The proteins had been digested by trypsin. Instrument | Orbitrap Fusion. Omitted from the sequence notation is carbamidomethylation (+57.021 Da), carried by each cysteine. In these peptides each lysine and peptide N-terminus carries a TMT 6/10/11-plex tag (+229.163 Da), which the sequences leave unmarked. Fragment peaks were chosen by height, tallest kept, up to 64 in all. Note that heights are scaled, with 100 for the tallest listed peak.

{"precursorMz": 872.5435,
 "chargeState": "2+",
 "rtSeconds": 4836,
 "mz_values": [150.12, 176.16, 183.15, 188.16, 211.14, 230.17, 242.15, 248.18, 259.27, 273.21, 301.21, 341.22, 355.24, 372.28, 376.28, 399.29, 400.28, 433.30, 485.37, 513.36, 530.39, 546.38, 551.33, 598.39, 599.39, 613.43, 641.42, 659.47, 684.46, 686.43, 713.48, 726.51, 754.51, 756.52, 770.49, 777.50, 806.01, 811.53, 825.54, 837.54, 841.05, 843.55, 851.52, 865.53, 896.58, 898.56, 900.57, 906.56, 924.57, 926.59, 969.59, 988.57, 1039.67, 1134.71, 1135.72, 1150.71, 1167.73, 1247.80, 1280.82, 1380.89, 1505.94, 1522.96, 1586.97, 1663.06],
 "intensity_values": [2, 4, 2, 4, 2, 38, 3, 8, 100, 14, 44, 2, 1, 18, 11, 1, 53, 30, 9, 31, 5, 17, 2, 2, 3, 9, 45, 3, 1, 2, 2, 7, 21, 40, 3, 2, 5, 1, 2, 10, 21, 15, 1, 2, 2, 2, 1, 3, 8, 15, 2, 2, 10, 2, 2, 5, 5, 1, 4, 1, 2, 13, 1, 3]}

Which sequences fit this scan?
{"AVIQLM(ox)SPLLGK": "high"}

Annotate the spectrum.
376.28 is y1, 433.30 is y2, 546.38 is y3, 659.47 is y4, 756.52 is y5, 843.55 is y6, 301.21 is b1, 400.28 is b2, 513.36 is b3, 641.42 is b4, 754.51 is b5, 988.57 is b7, 825.54 is y6-18, 926.59 is y7-64, 1039.67 is y8-64, 1167.73 is y9-64, 1280.82 is y10-64, 837.54 is b6-64, 924.57 is b7-64, 1134.71 is b9-64, 1247.80 is b10-64, 273.21 is a1, 372.28 is a2, 485.37 is a3, 613.43 is a4, 726.51 is a5, 183.15 is int. PL-28, 211.14 is int. PL, 242.15 is int. IQ, 341.22 is int. VIQ, 355.24 is int. IQL, 230.17 is tag ion, 1135.72 is b9-64 M+1

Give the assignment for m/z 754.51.
That peak, m/z 754.51, is b5: the first 5 residues (AVIQL), charge 1+.

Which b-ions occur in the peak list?
b1, b2, b3, b4, b5 and b7.

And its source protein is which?
Uncharacterized protein YlbA (ylbA, O34743), residues 70 to 81.